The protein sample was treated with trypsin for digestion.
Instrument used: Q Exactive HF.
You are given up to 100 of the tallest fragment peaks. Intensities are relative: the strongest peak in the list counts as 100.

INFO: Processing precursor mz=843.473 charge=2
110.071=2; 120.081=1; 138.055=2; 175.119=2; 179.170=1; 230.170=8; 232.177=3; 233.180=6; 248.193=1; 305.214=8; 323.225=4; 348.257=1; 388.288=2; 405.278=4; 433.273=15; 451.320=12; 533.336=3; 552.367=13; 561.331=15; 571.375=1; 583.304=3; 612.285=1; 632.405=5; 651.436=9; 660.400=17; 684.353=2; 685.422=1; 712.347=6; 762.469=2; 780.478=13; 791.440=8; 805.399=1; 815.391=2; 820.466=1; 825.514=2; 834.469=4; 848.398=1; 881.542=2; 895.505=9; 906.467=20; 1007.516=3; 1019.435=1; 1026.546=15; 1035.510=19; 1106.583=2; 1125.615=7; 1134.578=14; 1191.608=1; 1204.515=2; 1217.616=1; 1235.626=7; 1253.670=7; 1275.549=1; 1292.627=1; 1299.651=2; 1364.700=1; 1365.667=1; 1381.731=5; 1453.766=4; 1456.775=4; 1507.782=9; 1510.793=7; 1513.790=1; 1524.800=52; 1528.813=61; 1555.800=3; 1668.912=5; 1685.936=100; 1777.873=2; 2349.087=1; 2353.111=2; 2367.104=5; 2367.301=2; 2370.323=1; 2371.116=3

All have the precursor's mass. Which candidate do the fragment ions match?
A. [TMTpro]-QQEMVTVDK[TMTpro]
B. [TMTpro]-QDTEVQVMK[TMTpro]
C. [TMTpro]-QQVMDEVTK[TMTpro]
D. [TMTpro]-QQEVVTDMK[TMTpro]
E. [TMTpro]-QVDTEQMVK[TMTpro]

C
Matched b and y ions per candidate: 6 for A, 4 for B, 16 for C, 6 for D and 4 for E.

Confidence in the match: 0.99
Interpreted peaks:
451.320  y(1)
552.367  y(2)
651.436  y(3)
780.478  y(4)
895.505  y(5)
1026.546  y(6)
1125.615  y(7)
1253.670  y(8)
433.273  b(1)
561.331  b(2)
660.400  b(3)
791.440  b(4)
906.467  b(5)
1035.510  b(6)
1134.578  b(7)
1235.626  b(8)
762.469  y(4)-H2O
1217.616  b(8)-H2O
405.278  a(1)
533.336  a(2)
632.405  a(3)
1007.516  a(6)
1106.583  a(7)
834.469  p-H2O++
1685.936  p
305.214  tag ion